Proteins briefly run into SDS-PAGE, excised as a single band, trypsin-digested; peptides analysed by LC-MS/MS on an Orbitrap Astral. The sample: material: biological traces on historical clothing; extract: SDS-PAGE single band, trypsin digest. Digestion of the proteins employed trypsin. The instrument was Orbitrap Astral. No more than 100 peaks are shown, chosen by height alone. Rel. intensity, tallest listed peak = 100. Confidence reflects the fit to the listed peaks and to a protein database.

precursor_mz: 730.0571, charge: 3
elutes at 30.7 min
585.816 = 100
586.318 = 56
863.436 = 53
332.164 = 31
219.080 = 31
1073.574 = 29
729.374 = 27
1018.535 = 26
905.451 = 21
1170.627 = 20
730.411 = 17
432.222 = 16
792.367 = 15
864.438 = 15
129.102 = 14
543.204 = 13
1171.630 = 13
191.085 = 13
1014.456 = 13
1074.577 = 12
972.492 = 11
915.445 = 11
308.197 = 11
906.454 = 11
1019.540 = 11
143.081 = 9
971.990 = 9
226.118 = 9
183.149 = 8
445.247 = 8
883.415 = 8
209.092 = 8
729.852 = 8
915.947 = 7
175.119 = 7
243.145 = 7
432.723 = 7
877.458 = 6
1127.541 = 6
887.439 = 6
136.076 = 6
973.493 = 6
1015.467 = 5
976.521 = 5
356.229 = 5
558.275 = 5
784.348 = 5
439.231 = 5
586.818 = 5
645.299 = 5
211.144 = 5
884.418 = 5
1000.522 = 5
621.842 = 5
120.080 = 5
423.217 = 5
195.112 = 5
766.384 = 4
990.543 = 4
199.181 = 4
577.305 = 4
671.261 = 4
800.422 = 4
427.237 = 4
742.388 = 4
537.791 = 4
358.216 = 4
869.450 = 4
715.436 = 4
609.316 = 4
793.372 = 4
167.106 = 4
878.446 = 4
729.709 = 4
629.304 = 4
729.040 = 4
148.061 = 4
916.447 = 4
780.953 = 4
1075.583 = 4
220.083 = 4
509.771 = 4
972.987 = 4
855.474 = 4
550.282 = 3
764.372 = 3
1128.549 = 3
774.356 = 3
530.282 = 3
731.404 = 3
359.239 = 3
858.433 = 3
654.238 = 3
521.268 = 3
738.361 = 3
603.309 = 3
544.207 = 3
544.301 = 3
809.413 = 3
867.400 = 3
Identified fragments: immonium F at 120.080; immonium Y at 136.076; y1 at 175.119; internal-LP-CO at 183.149; internal-PP at 195.112; internal-LP at 211.144; internal-LPP at 308.197; y7-H2O(2+) at 423.217; y7(2+) at 432.222; y7(2+) iso1 at 432.723; b9(2+) at 509.771; y10-NH3(2+) at 577.305; y10(2+) at 585.816; y10(2+) iso1 at 586.318; y10(2+) iso2 at 586.818; b6 at 645.299; a7 at 764.372; y6 at 766.384; b7-H2O at 774.356; b7 at 792.367; b7 iso1 at 793.372; y7 at 863.436; y7 iso1 at 864.438; a8 at 877.458; b8-H2O at 887.439; b8 at 905.451; b8 iso1 at 906.454; y8 at 976.521; a9 at 990.543; b9-H2O at 1000.522; b9 at 1018.535; b9 iso1 at 1019.540; y9 at 1073.574; y9 iso1 at 1074.577; y9 iso2 at 1075.583; y10 at 1170.627; y10 iso1 at 1171.630
Candidate peptides:
- YLGHSSFILPPLPNTQFTR | uncertain, 50%
- YLGHSSFLLPPLPNTQFTR | uncertain, 50%
These differ only by I and L, which have the same mass.
Looks chimeric with: SMLLMVLQHEEE [z=2] - y1 at 148.061; b2 at 219.080; b3 at 332.164; b4 at 445.247; y4 at 543.204; y5 at 671.261; y6 at 784.348; y7 at 883.415; y8 at 1014.456; y9 at 1127.541